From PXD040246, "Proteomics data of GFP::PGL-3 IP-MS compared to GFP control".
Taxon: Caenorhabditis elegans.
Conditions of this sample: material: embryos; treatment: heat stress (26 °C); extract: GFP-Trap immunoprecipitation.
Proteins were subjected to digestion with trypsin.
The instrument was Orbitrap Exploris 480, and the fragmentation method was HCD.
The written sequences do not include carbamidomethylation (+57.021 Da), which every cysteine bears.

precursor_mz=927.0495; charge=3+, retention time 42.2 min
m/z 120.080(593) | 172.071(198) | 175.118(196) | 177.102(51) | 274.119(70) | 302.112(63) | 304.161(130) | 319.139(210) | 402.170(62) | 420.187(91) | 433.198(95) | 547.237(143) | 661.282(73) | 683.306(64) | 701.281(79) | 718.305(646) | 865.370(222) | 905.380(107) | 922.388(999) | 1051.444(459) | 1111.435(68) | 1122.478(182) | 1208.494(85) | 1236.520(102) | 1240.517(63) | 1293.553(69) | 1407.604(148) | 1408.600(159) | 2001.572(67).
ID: NGFTSGFGGGNDGGFGGGNAEGFGNNEER
Certainty: confident
Runners-up: nothing close
Modified residues: none
Theoretical neutral mass: 2778.1291 Da
Share of listed intensity explained: 93%
Bond coverage: 17 of 28
Order not fixed by the main ion series: N1-G2, S5-D12, G13-F15
Peak identities:
F immonium: 120.08
b2: 172.07
y1: 175.12
b3-NH3: 302.11
y2: 304.16
b3: 319.14
b4-H2O: 402.17
b4: 420.19
y3: 433.20
y4: 547.24
y5: 661.28
y6-NH3: 701.28
y6: 718.31
y7: 865.37
y8-NH3: 905.38
y8: 922.39
y9: 1051.44
b12: 1111.44
y10: 1122.48
y11: 1236.52
y12: 1293.55
y14: 1407.60
y14 iso1: 1408.60